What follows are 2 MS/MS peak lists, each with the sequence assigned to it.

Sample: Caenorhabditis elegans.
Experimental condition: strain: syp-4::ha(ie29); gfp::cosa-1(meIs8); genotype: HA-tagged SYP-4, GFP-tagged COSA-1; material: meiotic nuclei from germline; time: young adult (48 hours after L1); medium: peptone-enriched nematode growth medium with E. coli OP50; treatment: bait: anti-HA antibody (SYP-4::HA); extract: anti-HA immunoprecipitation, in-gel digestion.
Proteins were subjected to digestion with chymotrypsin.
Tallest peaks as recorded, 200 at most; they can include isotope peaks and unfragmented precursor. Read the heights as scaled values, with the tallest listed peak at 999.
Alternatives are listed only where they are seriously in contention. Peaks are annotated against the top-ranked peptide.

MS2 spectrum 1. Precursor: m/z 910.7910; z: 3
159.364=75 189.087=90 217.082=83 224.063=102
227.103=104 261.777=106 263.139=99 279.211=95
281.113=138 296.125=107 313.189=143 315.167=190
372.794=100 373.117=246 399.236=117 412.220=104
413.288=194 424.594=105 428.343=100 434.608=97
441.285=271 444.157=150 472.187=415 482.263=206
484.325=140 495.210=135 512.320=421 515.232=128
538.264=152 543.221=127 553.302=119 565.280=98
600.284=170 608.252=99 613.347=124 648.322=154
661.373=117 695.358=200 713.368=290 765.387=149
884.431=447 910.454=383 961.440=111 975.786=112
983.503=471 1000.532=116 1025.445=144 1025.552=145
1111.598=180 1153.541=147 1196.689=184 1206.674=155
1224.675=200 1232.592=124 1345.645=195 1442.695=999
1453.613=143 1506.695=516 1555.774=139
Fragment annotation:
| m/z | ion |
|---|---|
| 313.189 | int(AGAI) |
| 373.117 | int(PC[+57.0215]D) |
| 412.220 | int(GPEK) |
| 413.288 | a5 |
| 441.285 | b5 |
| 444.157 | int(APC[+57.0215]D) |
| 472.187 | int(PC[+57.0215]DV) |
| 482.263 | y4 |
| 484.325 | a6 |
| 512.320 | b6 |
| 538.264 | int(PPQNT) |
| 600.284 | int(PC[+57.0215]DVK) |
| 661.373 | b13(2+) |
| 713.368 | int(PC[+57.0215]DVKL) |
| 765.387 | y7 |
| 884.431 | b9 |
| 983.503 | b10 |
| 1111.598 | b11 |
| 1196.689 | a12 |
| 1206.674 | b12-H2O |
| 1224.675 | b12 |
| 1345.645 | y13-CH4SO |
| 1442.695 | y14-CH4SO |
| 1506.695 | y14 |
| 1555.774 | y15-CH4SO |
ID: KAGAIAPC[+57.0215]DVKLPPQNTGM[+15.9949]GPEKTSF - probable, 90%
Share of listed intensity explained: 61%
Cleavages seen: 9 of 25
Neutral mass: 2729.351 Da

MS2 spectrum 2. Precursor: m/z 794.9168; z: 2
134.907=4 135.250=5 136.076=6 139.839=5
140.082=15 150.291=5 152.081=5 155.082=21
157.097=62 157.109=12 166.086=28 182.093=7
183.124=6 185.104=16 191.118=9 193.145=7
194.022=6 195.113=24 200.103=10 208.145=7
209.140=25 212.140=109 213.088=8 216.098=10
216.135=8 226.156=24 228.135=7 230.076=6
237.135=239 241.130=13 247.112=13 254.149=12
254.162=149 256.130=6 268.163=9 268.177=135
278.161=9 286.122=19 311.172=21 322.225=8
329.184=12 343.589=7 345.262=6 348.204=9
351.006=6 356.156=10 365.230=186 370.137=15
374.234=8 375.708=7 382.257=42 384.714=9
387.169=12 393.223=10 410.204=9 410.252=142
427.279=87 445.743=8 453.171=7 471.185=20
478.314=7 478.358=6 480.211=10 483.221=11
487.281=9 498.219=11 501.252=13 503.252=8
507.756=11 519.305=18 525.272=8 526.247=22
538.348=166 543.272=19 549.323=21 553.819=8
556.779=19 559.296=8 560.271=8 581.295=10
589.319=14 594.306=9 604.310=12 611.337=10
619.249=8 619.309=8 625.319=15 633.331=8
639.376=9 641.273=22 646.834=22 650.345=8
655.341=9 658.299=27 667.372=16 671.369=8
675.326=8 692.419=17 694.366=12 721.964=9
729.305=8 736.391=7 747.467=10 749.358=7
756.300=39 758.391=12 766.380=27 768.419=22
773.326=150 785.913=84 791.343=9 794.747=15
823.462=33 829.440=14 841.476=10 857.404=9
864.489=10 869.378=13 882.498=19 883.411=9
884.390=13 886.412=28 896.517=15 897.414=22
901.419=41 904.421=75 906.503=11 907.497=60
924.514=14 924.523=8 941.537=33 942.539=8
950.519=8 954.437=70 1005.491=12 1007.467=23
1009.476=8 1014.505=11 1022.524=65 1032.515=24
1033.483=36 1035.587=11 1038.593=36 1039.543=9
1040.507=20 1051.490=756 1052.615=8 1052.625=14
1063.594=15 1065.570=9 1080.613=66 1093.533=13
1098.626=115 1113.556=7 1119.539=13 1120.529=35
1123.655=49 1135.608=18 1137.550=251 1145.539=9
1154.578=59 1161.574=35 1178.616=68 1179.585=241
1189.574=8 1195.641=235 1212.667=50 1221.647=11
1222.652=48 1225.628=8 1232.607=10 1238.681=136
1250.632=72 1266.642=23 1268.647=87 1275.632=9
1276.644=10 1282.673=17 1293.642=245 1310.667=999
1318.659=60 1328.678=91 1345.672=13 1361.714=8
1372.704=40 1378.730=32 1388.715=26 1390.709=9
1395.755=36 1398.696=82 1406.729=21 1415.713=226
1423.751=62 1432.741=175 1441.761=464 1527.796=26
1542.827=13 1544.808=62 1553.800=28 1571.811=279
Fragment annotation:
| m/z | ion |
|---|---|
| 155.082 | int(PG) |
| 157.097 | b2 |
| 166.086 | y1 |
| 226.156 | a3 |
| 254.149 | b3 |
| 254.162 | int(PR) |
| 286.122 | int(PGM) |
| 382.257 | a4 |
| 387.169 | int(PGMT) |
| 393.223 | b4-NH3 |
| 410.252 | b4 |
| 526.247 | y9(2+) |
| 538.348 | b5 |
| 543.272 | int(PGMTR) |
| 581.295 | y10-H2O(2+) |
| 589.319 | b11-H2O(2+) |
| 646.834 | b12-H2O(2+) |
| 658.299 | int(PGMTRD) |
| 667.372 | int(PRKPGM) |
| 692.419 | b7 |
| 766.380 | y6 |
| 785.913 | p-H2O(2+) |
| 823.462 | b8 |
| 896.517 | a9 |
| 897.414 | y7 |
| 906.503 | b9-H2O |
| 924.514 | b9 |
| 954.437 | y8 |
| 1033.483 | y9-H2O |
| 1051.490 | y9 |
| 1052.615 | a10 |
| 1063.594 | b10-NH3 |
| 1080.613 | b10 |
| 1161.574 | y10-H2O |
| 1178.616 | b11-NH3 |
| 1179.585 | y10 |
| 1195.641 | b11 |
| 1282.673 | a12 |
| 1293.642 | b12-NH3 |
| 1310.667 | b12 |
| 1318.659 | y11-NH3 |
| 1395.755 | a13 |
| 1406.729 | b13-NH3 |
| 1415.713 | y12-NH3 |
| 1423.751 | b13 |
| 1432.741 | y12 |
ID: GVPRKPGMTRDDLF - confident, 99%
Share of listed intensity explained: 49%
Cleavages seen: 12 of 13
Neutral mass: 1587.819 Da